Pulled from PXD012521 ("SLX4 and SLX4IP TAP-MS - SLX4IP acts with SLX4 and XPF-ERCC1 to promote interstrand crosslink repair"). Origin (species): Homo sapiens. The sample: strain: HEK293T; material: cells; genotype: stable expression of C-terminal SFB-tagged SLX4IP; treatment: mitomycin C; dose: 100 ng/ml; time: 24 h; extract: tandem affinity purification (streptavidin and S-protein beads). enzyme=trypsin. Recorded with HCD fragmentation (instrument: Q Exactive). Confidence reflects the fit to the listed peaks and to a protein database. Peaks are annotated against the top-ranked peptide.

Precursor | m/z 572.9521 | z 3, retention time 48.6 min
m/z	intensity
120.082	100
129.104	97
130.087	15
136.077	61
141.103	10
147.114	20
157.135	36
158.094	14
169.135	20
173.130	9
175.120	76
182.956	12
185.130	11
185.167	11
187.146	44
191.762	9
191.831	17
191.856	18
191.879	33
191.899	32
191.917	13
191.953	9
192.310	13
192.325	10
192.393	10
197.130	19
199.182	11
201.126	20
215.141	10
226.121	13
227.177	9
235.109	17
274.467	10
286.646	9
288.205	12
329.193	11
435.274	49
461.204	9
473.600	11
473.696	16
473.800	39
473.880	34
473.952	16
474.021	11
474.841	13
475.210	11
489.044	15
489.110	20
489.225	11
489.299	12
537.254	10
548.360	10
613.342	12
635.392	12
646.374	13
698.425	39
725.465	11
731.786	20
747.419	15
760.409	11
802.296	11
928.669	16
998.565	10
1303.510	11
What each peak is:
120.082  imm(F)
136.077  imm(Y)
157.135  a2
158.094  y1-NH3
175.120  y1
185.130  b2
288.205  y2
435.274  y3
548.360  y4
635.392  y5
Peptide candidates:
#1 IAEM(ox)EYSGANSIFLR (99%)
Modified residues: oxidation on M4 | Monoisotopic mass: 1715.8189 Da | Mass error: +9.1 ppm | Intensity explained: 29% | Measured neutral mass: 1715.834 Da | Order taken from the database: I1-A2, E3-N10